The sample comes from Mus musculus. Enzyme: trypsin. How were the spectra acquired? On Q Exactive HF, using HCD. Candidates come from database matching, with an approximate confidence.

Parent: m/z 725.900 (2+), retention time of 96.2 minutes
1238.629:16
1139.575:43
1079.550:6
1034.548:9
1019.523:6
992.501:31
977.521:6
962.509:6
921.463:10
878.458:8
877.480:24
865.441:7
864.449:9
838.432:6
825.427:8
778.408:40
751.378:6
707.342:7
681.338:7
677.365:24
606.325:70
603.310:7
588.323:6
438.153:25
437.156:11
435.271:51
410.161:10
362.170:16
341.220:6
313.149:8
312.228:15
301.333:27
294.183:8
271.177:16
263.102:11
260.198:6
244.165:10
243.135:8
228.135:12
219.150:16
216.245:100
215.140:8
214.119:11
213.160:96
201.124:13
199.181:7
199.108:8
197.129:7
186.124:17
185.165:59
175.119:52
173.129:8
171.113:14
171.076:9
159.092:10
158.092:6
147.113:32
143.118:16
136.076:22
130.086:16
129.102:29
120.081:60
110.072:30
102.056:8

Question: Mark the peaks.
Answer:
147.113,y1
294.183,y2
606.325,y5
677.365,y6
778.408,y7
877.480,y8
992.501,y9
1139.575,y10
1238.629,y11
213.160,b2
312.228,b3
129.102,y1-H2O
130.086,y1-NH3
588.323,y5-H2O
185.165,a2
173.129,internal VT-CO
201.124,internal VT
263.102,internal FD
313.149,internal PNT
362.170,internal VFD
120.081,imm(F)

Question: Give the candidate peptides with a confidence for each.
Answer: VLVFDVTAPNTFK (prob. 0.99)

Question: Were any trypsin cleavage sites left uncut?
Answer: Count: 0.